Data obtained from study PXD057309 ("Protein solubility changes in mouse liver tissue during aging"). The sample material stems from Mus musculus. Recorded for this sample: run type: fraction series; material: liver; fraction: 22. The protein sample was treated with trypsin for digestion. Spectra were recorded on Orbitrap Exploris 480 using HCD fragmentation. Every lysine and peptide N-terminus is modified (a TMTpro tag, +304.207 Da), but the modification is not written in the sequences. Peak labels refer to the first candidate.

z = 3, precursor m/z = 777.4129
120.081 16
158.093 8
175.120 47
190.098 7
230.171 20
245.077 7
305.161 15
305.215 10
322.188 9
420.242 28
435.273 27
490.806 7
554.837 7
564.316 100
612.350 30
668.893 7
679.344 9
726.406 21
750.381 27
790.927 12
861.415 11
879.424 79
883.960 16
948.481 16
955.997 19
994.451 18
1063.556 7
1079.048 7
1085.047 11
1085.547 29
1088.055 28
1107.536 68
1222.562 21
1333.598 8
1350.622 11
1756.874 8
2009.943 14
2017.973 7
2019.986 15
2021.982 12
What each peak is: y1 +R at 175.12, y2 +F at 322.19, y3 +L at 435.27, y4 +E at 564.32, y5 +D at 679.34, y6 +A at 750.38, y7 +E at 879.42, y8 +D at 994.45, y9 +L at 1107.54, y10 +D at 1222.56, y11 +Q at 1350.62, y13++ +KQ at 956.00, b1 +D at 420.24, b3++ +KQ at 490.81, b4++ +Q at 554.84, b5++ +D at 612.35, b6++ +L at 668.89, b7++ +D at 726.41, b8++ +E at 790.93, b10++ +AD at 883.96, b11++ +E at 948.48, y1-NH3 at 158.09, y2-NH3 at 305.16, y7-H2O at 861.42, y11-NH3 at 1333.60, int DE at 245.08, Imm-F at 120.08, cleaved tag at 305.22
Candidate: DKQQDLDEADELFR
Confidence in the match: 99%
Other possibilities: nothing close
Elemental formula: C88[13C]14H162N22[15N]4O35 | Monoisotopic mass: 2329.2047 Da | Precursor error: +5.2 ppm | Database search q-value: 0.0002 | Protein match: 7-alpha-hydroxycholest-4-en-3-one 12-alpha-hydroxylase (Cyp8b1, O88962) | Position in protein: 190-203 | Species: Mus musculus | Residues the ladder does not order: K2-Q3